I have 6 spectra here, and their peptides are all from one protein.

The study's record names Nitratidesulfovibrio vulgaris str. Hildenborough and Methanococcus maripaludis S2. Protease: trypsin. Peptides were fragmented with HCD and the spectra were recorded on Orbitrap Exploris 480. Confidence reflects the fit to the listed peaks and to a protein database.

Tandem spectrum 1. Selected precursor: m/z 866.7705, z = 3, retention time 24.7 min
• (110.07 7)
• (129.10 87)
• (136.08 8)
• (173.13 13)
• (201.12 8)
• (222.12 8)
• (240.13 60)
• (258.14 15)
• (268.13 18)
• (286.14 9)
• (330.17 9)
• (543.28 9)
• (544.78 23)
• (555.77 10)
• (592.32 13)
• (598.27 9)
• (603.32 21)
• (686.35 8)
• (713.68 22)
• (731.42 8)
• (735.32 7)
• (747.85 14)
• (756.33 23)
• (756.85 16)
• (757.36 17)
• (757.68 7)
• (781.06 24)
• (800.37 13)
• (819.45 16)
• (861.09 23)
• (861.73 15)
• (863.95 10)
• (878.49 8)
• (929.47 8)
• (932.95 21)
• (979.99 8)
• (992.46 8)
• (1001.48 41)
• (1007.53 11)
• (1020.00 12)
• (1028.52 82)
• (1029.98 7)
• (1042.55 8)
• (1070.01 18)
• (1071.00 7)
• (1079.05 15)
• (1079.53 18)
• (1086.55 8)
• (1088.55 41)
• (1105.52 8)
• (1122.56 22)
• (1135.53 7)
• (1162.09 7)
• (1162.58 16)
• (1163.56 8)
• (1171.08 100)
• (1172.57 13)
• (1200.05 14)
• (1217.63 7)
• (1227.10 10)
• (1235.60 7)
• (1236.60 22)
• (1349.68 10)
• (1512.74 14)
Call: KEPSTPTMTIYLNDEFKGNREK
Assignment confidence: 99%
Alternatives: n/a
What each peak is:
mz,ion
129.10,y(1)-18
136.08,Y immonium
240.13,b(2)-18
258.14,b(2)
268.13,internal PST-18
286.14,internal PST
543.28,b(5)
603.32,y(5)
731.42,y(6)
781.06,y(20)^3
861.09,prec-17^3
863.95,y(14)^2
878.49,y(7)
929.47,y(15)^2
979.99,y(16)^2
1007.53,y(8)
1020.00,y(17)-17^2
1028.52,y(17)^2
1079.05,y(18)^2
1086.55,b(10)
1105.52,y(9)-17
1122.56,y(9)
1162.09,b(20)^2
1162.58,y(20)-17^2
1171.08,y(20)^2
1227.10,y(21)-17^2
1235.60,y(21)^2
1236.60,y(10)
1349.68,y(11)
1512.74,y(12)

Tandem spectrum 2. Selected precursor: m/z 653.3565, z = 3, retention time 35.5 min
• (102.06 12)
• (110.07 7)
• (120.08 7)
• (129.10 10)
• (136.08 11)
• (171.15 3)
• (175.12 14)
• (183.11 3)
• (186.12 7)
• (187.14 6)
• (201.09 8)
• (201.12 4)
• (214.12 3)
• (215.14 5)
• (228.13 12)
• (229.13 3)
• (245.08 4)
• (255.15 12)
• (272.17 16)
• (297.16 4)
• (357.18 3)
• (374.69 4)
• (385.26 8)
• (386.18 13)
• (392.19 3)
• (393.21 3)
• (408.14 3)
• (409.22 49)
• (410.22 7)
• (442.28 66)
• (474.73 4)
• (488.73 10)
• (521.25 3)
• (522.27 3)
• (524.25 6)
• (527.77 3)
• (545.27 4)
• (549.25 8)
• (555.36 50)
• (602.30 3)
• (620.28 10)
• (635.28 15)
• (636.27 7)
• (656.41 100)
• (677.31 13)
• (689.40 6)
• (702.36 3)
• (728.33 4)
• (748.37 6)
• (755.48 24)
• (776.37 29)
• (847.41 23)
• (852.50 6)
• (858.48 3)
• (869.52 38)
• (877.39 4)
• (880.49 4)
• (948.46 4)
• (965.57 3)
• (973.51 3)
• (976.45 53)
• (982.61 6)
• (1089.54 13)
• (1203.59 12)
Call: TFHYAGVAELNVTLGLPR
Assignment confidence: 99%
Alternatives: n/a
What each peak is:
mz,ion
102.06,E immonium
110.07,H immonium
120.08,F immonium
136.08,Y immonium
175.12,y(1)
183.11,internal VT-18
186.12,internal NV-28
187.14,internal TL-28
201.09,internal AE
201.12,internal VT
214.12,internal NV
215.14,internal TL
228.13,internal LN
255.15,y(2)-17
272.17,y(2)
357.18,internal ELN
385.26,y(3)
386.18,b(3)
442.28,y(4)
488.73,b(9)^2
521.25,a(4)
545.27,b(10)^2
549.25,b(4)
555.36,y(5)
602.30,b(11)^2
620.28,b(5)
656.41,y(6)
677.31,b(6)
702.36,b(13)^2
755.48,y(7)
776.37,b(7)
847.41,b(8)
852.50,y(8)-17
869.52,y(8)
948.46,a(9)
965.57,y(9)-17
976.45,b(9)
982.61,y(9)
1089.54,b(10)
1203.59,b(11)

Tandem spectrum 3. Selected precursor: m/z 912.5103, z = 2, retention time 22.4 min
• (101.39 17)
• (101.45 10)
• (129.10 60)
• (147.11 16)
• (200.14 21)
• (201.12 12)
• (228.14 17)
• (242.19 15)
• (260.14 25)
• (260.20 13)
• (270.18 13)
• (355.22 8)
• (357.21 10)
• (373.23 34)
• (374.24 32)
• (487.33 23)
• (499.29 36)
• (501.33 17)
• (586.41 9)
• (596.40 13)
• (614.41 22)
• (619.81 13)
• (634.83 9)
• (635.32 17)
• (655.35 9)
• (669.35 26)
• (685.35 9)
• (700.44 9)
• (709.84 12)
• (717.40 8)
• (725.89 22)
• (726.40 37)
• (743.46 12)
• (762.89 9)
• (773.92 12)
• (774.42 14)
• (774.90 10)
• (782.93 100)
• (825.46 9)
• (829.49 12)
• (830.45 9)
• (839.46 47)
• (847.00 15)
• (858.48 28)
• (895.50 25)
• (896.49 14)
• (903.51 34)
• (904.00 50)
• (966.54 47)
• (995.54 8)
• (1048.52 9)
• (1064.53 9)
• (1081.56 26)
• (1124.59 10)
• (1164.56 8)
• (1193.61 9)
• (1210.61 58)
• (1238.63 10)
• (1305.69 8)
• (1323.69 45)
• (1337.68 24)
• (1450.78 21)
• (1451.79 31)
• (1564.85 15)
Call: MKLKIEDHENVLNLK
Assignment confidence: 99%
Alternatives: n/a
What each peak is:
mz,ion
129.10,y(1)-18
147.11,y(1)
200.14,internal LN-28
228.14,internal LN
242.19,y(2)-18
260.14,b(2)
260.20,y(2)
355.22,b(3)-18
357.21,y(3)-17
373.23,b(3)
374.24,y(3)
487.33,y(4)
501.33,b(4)
586.41,a(5)
596.40,b(5)-18
614.41,b(5)
619.81,b(10)^2
669.35,b(11)^2
700.44,y(6)
717.40,y(12)-18^2
725.89,b(12)^2
726.40,y(12)^2
743.46,b(6)
773.92,b(13)-18^2
774.42,y(13)-17^2
782.93,y(13)^2
829.49,y(7)
830.45,b(14)-18^2
839.46,b(14)^2
847.00,y(14)^2
858.48,b(7)
903.51,prec-18^2
904.00,prec-17^2
966.54,y(8)
995.54,b(8)
1064.53,y(9)-17
1081.56,y(9)
1124.59,b(9)
1210.61,y(10)
1238.63,b(10)
1305.69,y(11)-18
1323.69,y(11)
1337.68,b(11)
1450.78,b(12)
1451.79,y(12)
1564.85,y(13)

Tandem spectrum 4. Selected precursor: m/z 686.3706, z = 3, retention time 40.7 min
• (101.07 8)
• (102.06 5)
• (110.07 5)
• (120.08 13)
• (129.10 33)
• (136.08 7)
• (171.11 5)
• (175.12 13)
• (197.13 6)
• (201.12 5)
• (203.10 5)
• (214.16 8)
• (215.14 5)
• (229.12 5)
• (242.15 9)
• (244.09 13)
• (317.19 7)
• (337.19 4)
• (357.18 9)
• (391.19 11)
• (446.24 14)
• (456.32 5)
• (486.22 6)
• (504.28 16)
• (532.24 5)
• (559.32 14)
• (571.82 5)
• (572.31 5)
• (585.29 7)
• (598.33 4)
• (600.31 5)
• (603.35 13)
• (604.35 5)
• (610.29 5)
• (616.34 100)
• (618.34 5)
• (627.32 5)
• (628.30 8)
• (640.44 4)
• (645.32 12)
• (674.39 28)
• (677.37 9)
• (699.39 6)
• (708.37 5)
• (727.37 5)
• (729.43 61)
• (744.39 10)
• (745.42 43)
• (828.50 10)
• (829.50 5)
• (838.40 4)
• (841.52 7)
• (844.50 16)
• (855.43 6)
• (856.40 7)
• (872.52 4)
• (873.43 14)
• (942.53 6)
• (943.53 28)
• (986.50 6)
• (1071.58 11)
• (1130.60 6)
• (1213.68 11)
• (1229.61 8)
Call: TTTNNIVEIQDVLGIEAAR
Assignment confidence: 99%
Alternatives: n/a
What each peak is:
mz,ion
101.07,Q immonium
102.06,E immonium
171.11,internal LG
175.12,y(1)
201.12,internal VE-28
203.10,b(2)
214.16,internal IQ-28
229.12,internal VE
242.15,internal IQ
244.09,internal QD
317.19,y(3)
357.18,internal IQD
446.24,y(4)
486.22,internal EIQD
532.24,b(5)
559.32,y(5)
598.33,y(6)-18
616.34,y(6)
627.32,b(6)-18
628.30,b(6)-17
645.32,b(6)
727.37,b(7)-17
729.43,y(7)
744.39,b(7)
828.50,y(8)
855.43,b(8)-18
856.40,b(8)-17
873.43,b(8)
943.53,y(9)
986.50,b(9)
1071.58,y(10)
1229.61,b(11)
Looks chimeric with: KTIIALSGGVDSAVAAVLTDR (3+), giving y(3) 391.19, b(4) 456.32, y(4) 504.28, y(5) 603.35, b(6) 640.44, y(6) 674.39, y(7) 745.42, b(9) 841.52, y(8) 844.50, b(13) 1213.68

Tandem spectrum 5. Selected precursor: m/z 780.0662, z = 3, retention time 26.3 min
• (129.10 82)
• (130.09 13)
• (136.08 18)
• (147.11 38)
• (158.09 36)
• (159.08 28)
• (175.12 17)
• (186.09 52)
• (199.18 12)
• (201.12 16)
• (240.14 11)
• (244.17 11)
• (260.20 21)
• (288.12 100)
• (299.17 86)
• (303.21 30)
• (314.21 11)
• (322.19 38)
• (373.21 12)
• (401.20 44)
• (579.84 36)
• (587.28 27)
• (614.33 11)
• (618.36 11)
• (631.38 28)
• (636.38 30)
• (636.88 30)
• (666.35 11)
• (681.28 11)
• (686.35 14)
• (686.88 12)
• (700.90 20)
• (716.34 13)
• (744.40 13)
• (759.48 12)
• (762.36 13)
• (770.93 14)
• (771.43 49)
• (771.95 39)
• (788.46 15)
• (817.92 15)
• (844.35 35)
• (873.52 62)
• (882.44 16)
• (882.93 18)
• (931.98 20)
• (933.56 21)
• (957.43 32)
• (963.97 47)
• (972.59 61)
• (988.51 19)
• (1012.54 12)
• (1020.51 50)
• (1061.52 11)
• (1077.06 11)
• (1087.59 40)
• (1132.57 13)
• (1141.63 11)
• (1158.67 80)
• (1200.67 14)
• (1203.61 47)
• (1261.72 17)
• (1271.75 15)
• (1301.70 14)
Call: NAIIYEM(+15.99)DATLGNQGLTVDKR
Assignment confidence: 99%
Alternatives: n/a
What each peak is:
mz,ion
136.08,Y immonium
158.09,a(2)
175.12,y(1)
186.09,b(2)
299.17,b(3)
303.21,y(2)
314.21,internal LTV
618.36,y(5)
686.35,b(6)-18
686.88,y(13)^2
744.40,y(14)^2
771.43,y(7)-17
788.46,y(7)
817.92,y(15)^2
882.44,y(16)^2
963.97,y(17)^2
988.51,y(18)-64^2
1020.51,y(18)^2
1077.06,y(19)^2
1087.59,y(10)
1200.67,y(11)
1301.70,y(12)
Looks chimeric with: SAEIWVNKGNSLLK (2+), giving y(1) 147.11, b(2) 159.08, y(2) 260.20, b(3) 288.12, b(4) 401.20, b(5) 587.28, y(9) 972.59, y(10) 1158.67, y(11) 1271.75

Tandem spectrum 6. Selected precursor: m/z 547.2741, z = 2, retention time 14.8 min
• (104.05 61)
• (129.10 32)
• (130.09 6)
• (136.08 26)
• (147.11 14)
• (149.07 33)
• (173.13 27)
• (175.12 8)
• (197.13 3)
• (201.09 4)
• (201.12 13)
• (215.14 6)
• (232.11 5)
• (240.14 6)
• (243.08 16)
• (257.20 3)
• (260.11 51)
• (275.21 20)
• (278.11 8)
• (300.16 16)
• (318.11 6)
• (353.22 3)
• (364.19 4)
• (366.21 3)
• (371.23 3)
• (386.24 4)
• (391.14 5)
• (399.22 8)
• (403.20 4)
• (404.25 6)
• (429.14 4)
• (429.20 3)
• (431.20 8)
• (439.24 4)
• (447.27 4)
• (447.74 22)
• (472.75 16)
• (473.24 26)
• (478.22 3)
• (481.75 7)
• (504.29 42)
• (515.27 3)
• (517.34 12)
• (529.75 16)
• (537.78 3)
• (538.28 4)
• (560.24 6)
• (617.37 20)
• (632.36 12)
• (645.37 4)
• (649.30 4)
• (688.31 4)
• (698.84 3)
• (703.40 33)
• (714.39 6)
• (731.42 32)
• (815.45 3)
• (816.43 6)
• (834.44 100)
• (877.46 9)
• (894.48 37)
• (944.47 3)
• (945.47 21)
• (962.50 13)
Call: MQMADLEKK
Assignment confidence: 99%
Alternatives: n/a
What each peak is:
mz,ion
104.05,M immonium
129.10,y(1)-18
130.09,y(1)-17
147.11,y(1)
232.11,a(2)
243.08,b(2)-17
257.20,y(2)-18
260.11,b(2)
275.21,y(2)
300.16,internal ADL
318.11,internal MAD
386.24,y(3)-18
391.14,b(3)
404.25,y(3)
429.20,internal ADLE
431.20,internal MADL
472.75,y(8)-18^2
473.24,y(8)-17^2
481.75,y(8)^2
517.34,y(4)
632.36,y(5)
703.40,y(6)
816.43,y(7)-18
834.44,y(7)
945.47,y(8)-17
962.50,y(8)
Looks chimeric with: SLYNLGGSKR (2+), giving y(1) 175.12, b(2) 201.12, b(3) 364.19, y(4) 447.27, y(5) 504.29, y(6) 617.37, y(7) 731.42, y(8) 894.48

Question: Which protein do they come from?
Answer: DNA-directed RNA polymerase subunit Rpo1C (rpo1C, Q6LXI7, Methanococcus maripaludis).

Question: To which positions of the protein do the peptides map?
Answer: MQMADLEKK (1-9), TFHYAGVAELNVTLGLPR (79-96), KEPSTPTMTIYLNDEFKGNREK (105-126), MKLKIEDHENVLNLK (182-196), TTTNNIVEIQDVLGIEAAR (258-276), NAIIYEMDATLGNQGLTVDKR (277-297).

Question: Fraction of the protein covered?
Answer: 104 of 386 residues; coverage 27%.